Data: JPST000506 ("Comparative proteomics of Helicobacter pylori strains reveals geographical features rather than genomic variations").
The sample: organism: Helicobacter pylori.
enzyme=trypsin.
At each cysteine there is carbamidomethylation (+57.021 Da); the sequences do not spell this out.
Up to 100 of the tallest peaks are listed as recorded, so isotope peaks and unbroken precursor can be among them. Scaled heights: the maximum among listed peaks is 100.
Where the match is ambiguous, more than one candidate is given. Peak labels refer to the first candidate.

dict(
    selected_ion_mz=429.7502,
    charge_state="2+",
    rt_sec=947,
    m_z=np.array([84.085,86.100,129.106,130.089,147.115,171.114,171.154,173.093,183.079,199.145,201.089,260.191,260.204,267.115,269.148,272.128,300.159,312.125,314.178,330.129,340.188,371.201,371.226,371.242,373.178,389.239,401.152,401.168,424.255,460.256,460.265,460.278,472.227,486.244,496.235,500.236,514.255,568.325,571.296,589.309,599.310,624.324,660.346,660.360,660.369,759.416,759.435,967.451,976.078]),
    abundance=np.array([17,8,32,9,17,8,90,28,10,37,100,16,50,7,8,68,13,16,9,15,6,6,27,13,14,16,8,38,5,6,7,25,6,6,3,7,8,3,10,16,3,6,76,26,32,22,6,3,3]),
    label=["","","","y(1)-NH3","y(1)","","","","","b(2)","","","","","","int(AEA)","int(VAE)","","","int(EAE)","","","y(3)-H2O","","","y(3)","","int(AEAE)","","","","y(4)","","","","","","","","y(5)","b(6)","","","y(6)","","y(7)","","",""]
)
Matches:
1. VVAEAELK (0.99)
Modifications: none
Chemical formula: C38H67N9O13
Calculated monoisotopic mass: 857.4858 Da
Bond coverage: 7 of 7
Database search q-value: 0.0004
Protein: 3-hydroxyacyl-[acyl-carrier-protein] dehydratase FabZ (fabZ, O25928)
Stretches of unproven order: none